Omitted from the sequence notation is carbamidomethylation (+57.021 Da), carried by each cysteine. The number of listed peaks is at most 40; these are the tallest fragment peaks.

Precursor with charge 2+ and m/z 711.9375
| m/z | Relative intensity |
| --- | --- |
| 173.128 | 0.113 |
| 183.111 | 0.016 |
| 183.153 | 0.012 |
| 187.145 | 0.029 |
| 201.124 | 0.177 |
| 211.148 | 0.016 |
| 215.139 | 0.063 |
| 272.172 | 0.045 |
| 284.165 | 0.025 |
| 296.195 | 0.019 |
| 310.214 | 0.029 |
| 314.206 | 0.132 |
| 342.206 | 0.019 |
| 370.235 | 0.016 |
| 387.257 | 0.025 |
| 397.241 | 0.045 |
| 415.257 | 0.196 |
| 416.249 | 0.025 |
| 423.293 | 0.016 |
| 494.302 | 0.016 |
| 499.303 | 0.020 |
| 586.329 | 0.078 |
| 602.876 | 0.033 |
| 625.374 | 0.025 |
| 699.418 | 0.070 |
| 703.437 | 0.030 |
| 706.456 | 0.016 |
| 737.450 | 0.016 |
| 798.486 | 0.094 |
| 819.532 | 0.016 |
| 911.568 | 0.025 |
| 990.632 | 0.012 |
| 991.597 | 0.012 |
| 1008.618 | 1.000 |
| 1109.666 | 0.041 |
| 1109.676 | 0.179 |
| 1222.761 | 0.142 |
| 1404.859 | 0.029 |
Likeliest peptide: TVLTPIVLSNLPR
Certainty: 99%
Other possibilities: none
Modified residues: none
Chemical formula: C65H115N17O18
Monoisotopic mass: 1421.8606 Da
Mass error: -0.1 ppm
Explained intensity: 86%
Precursor neutral mass: 1421.860 Da
Residues whose order the peaks leave open: T1-V2, N10-L11, P12-R13
Peak annotations: y9 at 1008.62, b4 at 415.26, b2 at 201.12, y11 at 1222.76, b3 at 314.21, a2 at 173.13, y7 at 798.49, y5 at 586.33, y6 at 699.42, LT internal at 215.14, b4-H2O at 397.24, y2 at 272.17, y10 at 1109.67, y11-H2O^2+ at 602.88, precursor-NH3^2+ at 703.44, LT-CO internal at 187.15, PIV internal at 310.21, a4 at 387.26, y8 at 911.57, y4 at 499.30, b3-H2O at 296.20, b2-H2O at 183.11, b5-H2O at 494.30, b7-H2O at 706.46, b8-H2O at 819.53, y9-NH3 at 991.60

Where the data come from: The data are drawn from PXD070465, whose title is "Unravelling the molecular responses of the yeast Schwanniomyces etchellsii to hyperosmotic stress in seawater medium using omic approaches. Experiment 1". Digestion was done with trypsin. The data come from TripleTOF 6600+.